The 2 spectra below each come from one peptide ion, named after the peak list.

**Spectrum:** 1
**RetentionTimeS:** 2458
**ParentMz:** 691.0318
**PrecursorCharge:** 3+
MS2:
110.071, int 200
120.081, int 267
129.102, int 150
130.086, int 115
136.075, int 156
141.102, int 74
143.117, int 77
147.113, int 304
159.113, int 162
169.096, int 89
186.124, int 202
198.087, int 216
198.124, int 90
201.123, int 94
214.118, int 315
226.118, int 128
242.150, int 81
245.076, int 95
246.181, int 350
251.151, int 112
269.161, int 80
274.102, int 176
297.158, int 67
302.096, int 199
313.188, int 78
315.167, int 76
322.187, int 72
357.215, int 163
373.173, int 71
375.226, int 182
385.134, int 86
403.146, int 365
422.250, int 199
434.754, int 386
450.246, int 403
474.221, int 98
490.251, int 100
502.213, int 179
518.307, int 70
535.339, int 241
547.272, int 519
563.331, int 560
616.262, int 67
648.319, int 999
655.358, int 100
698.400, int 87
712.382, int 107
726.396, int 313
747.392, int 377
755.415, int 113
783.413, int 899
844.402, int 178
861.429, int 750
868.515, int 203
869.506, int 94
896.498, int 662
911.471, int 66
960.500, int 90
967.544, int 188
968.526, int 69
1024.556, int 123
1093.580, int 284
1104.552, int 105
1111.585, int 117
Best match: AGLAHLYGIAGSVNVTGDEVK [99%]
Cleavages seen: 18 of 20 | Precursor neutral mass: 2070.074 Da
Fragment annotation:
147.113 → y1
246.181 → y2
375.226 → y3
490.251 → y4
547.272 → y5
648.319 → y6
747.392 → y7
861.429 → y8
960.500 → y9
1104.552 → y11
242.150 → b3
313.188 → b4
450.246 → b5
563.331 → b6
726.396 → b7
783.413 → b8
896.498 → b9
967.544 → b10
1024.556 → b11
1111.585 → b12
712.382 → b15²⁺
129.102 → y1-H2O
130.086 → y1-NH3
357.215 → y3-H2O
844.402 → y8-NH3
1093.580 → b12-H2O
422.250 → a5
535.339 → a6
698.400 → a7
755.415 → a8
186.124 → internal VN-CO
201.123 → internal VT
214.118 → internal VN
245.076 → internal DE
251.151 → internal HL
274.102 → internal TGD
297.158 → internal NVT-H2O
302.096 → internal GDE
315.167 → internal NVT
322.187 → internal LAH
373.173 → internal VTGD
403.146 → internal TGDE
110.071 → H immonium
136.075 → Y immonium

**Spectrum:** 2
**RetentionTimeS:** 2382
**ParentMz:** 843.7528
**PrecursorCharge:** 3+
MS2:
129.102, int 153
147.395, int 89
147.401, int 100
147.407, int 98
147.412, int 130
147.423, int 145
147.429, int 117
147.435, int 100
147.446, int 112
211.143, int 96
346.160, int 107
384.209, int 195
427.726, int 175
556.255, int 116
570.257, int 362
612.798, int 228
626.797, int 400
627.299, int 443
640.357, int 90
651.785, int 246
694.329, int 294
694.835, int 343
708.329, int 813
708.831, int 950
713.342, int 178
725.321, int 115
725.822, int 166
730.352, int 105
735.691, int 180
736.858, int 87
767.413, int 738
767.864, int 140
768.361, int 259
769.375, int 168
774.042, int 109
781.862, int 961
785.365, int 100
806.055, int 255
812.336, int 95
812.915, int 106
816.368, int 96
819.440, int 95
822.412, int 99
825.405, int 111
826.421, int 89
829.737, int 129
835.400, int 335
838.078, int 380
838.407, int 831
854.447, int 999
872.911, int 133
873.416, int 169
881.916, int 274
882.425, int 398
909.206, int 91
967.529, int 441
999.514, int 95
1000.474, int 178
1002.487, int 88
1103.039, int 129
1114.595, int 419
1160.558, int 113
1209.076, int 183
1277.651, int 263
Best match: IPDTRVHC[Carbamidomethyl]C[Carbamidomethyl]LYFISPTGHSLR [90%]
Cleavages seen: 9 of 20 | Precursor neutral mass: 2528.237 Da
Fragment annotation:
767.413 → y7
384.209 → y7²⁺
854.447 → y8
427.726 → y8²⁺
967.529 → y9
1114.595 → y10
1277.651 → y11
806.055 → y20³⁺
211.143 → b2
819.440 → b7
570.257 → b9²⁺
626.797 → b10²⁺
708.329 → b11²⁺
781.862 → b12²⁺
838.407 → b13²⁺
881.916 → b14²⁺
872.911 → b14-H2O²⁺
873.416 → b14-NH3²⁺
1000.474 → b17-H2O²⁺
838.078 → precursor-NH3³⁺
627.299 → b10²⁺ M+1
708.831 → b11²⁺ M+1
882.425 → b14²⁺ M+1

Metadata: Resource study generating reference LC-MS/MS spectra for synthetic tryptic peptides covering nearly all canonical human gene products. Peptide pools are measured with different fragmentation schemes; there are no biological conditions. Ions fragmented via HCD. The peptides are synthetic standards.